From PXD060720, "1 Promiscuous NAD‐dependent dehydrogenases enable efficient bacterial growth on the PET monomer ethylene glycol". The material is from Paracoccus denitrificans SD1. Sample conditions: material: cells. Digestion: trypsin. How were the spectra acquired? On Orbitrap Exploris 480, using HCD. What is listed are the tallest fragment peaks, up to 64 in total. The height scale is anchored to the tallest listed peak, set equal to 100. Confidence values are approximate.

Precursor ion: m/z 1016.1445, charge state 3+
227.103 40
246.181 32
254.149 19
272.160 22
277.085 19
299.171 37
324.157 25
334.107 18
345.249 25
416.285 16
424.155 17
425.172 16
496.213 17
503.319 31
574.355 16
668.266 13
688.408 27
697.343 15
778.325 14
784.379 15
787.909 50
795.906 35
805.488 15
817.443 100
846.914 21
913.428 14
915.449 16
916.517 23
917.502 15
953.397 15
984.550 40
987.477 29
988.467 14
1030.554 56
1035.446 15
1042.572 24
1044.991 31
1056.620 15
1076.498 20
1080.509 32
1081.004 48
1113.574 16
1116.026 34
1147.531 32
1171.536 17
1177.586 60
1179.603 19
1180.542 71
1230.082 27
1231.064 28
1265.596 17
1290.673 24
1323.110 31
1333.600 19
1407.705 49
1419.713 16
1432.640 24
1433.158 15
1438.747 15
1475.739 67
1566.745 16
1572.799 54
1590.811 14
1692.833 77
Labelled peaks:
* 246.181 = y(2)
* 345.249 = y(3)
* 416.285 = y(4)
* 503.319 = y(5)
* 574.355 = y(6)
* 688.408 = y(7)
* 817.443 = y(8)
* 916.517 = y(9)
* 1030.554 = y(10)
* 1177.586 = y(11)
* 1290.673 = y(12)
* 1419.713 = y(13)
* 1566.745 = y(14)
* 299.171 = b(3)
* 697.343 = b(7)
* 784.379 = b(8)
* 913.428 = b(9)
* 1076.498 = b(10)
* 1147.531 = b(11)
* 1333.600 = b(12)
* 424.155 = internal FM[Oxidation]E
Possible peptides:
  LANPETASEYAWFM[Oxidation]ELM[Oxidation]NVENASAVVK (confident)
Mods: oxidation on M14 and oxidation on M17; Chemical formula: C134H204N32O45S2; Calculated mass: 3045.4100 Da; Bond coverage: 20 of 26; Order not shown by the fragments: L1-N3, P4-A7, V26-K27
Further peaks fit a co-eluting peptide: ALSMDAVEAANSGHPGMPMGMADVATVLFR (3+, m/z 1016.15): b(3) 272.160, y(7) 805.488, y(13) 1407.705, y(16) 1692.833